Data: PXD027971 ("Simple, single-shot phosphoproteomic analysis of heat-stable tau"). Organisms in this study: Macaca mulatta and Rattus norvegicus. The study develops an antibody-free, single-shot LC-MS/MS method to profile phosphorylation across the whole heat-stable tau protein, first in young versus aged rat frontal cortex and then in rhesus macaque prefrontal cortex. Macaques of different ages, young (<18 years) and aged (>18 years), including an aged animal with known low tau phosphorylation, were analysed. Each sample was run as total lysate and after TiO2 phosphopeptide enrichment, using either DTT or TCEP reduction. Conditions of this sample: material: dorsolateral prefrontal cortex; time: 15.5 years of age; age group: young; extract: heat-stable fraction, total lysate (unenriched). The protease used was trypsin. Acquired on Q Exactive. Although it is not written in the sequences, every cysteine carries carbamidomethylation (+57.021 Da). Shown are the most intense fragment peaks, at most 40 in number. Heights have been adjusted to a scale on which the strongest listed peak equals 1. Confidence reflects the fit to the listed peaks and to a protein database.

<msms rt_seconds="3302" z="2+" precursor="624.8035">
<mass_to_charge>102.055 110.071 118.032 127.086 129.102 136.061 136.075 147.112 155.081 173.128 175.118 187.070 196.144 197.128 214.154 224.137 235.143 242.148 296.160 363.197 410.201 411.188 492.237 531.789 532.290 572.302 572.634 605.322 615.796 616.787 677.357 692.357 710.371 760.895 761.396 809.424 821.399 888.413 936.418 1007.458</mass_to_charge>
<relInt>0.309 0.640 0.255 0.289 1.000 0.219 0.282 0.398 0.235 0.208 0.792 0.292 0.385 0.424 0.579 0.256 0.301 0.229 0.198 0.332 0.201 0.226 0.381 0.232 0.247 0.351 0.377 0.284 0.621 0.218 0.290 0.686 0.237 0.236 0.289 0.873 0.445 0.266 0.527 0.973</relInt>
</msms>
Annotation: y1 +R (175.118); y3 +ST (363.197); y4 +E (492.237); y5 +L (605.322); y6 +S (692.357); y7 +E (821.399); y8 +D (936.418); y9 +A (1007.458); b2 +QL (242.148); b2-H2O (224.137); b3-NH3 (296.160); b4-H2O (410.201); b4-NH3 (411.188); a2 (214.154); parent-H2O++ (615.796); int(AD) (187.070); imm E (102.055)
Interpretation: QLADESLESTR
Match confidence: high
Also possible: n/a
Modifications: none; Formula: C50H85N15O22; Calculated mass: 1247.5994 Da; Precursor mass error: -5.5 ppm; Bond coverage: 8 of 10; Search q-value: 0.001; Specificity: one end was not made by the enzyme; Order taken from the database: Q1-L2, S9-T10